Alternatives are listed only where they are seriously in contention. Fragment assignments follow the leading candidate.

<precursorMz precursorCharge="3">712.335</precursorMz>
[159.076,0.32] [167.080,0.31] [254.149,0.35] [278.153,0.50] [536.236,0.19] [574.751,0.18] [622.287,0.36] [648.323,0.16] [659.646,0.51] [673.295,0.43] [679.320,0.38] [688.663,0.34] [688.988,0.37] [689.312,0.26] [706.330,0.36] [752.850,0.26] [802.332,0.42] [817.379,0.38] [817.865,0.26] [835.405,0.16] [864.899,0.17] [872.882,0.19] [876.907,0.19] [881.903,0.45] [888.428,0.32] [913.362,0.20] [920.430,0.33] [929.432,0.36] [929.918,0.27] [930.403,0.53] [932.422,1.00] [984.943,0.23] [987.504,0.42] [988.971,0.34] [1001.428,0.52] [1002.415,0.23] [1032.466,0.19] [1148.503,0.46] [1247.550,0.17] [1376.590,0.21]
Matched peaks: 278.15 [y2 +MK], 536.24 [y4 +EE], 673.30 [y5 +H], 802.33 [y6 +E], 930.40 [y7 +Q], 1001.43 [y8 +A], 1148.50 [y9 +F], 574.75 [y9 2+], 1247.55 [y10 +V], 1376.59 [y11 +E], 752.85 [y12 2+ +K], 817.38 [y13 2+ +E], 881.90 [y14 2+ +E], 932.42 [y15 2+ +T], 988.97 [y16 2+ +L], 659.65 [y16 3+], 1032.47 [y17 2+ +S], 159.08 [b2 +AS], 888.43 [b8], 987.50 [b9 +V], 864.90 [b15 2+], 929.43 [b16 2+ +E], 913.36 [y7-NH3], 872.88 [y14-H2O 2+], 254.15 [b3-H2O], 920.43 [b16-H2O 2+], 706.33 [precursor-H2O 3+]
Candidates: {"ASLTEEKEVFAQEHEEMK": "very high, 99%"}
PTMs: none
Monoisotopic mass: 2133.9888 Da
Intensity explained: 73%
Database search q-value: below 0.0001

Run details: organism=Cricetulus griseus. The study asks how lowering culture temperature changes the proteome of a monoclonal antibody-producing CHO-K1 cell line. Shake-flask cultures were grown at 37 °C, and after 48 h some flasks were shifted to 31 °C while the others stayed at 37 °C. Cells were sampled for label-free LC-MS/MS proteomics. Conditions of this sample: strain: CHO-K1 (monoclonal antibody producing); material: cells; medium: SFM-II; treatment: 37 °C (no shift). Protease for the digest: trypsin. MS2 spectra: HCD, acquired on Orbitrap Eclipse.